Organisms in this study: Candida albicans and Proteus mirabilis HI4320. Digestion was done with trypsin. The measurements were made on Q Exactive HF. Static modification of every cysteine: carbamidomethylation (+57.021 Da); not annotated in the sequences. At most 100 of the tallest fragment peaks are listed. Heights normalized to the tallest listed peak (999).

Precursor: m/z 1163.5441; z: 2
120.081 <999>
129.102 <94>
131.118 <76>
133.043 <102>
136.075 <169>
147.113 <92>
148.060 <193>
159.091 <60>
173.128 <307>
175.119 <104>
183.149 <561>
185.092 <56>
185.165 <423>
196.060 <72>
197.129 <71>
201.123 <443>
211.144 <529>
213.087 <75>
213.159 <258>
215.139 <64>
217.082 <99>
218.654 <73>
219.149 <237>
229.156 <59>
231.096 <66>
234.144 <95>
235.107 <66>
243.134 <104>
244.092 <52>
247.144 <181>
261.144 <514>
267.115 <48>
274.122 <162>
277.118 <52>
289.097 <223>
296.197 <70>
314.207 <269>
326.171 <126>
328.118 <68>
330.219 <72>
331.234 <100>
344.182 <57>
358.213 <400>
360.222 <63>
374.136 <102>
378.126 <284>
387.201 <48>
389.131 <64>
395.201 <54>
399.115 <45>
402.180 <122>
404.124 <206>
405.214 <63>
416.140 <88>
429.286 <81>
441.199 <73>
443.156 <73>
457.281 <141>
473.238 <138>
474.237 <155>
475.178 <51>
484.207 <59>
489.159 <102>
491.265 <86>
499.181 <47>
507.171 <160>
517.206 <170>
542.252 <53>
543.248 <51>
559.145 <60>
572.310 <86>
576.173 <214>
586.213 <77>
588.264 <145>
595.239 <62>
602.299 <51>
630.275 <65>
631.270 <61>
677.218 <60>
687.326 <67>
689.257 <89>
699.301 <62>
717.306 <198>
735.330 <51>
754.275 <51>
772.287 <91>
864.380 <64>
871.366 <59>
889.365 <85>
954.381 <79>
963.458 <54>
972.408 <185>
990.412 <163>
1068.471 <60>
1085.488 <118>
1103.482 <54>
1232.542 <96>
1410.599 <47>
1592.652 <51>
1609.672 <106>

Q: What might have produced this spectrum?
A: SILCQDGDTIEFDDPLFVIE
Conf.: firm

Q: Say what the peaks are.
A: 148.06 y1+; 261.14 y2+; 201.12 b2+; 314.21 b3+; 474.24 b4+; 602.30 b5+; 889.37 b8+; 990.41 b9+; 1103.48 b10+; 1232.54 b11+; 1609.67 b14+; 243.13 y2-H2O+; 296.20 b3-H2O+; 699.30 b6-H2O+; 871.37 b8-H2O+; 972.41 b9-H2O+; 1085.49 b10-H2O+; 1592.65 b14-NH3+; 173.13 a2+; 326.17 internal DPL; 344.18 internal TIE; 358.21 internal PLF; 378.13 internal FDD; 389.13 internal DGDT; 402.18 internal LCQ; 404.12 internal CQD; 416.14 internal QDGD; 441.20 internal DDPL; 457.28 internal PLFV; 473.24 internal DPLF; 475.18 internal FDDP; 507.17 internal EFDD; 517.21 internal LCQD; 120.08 imm(F); 133.04 imm(C(cam))

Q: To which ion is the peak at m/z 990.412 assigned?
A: Ion b9+ is the peak at m/z 990.412: the first 9 residues (SILCQDGDT), charge 1+.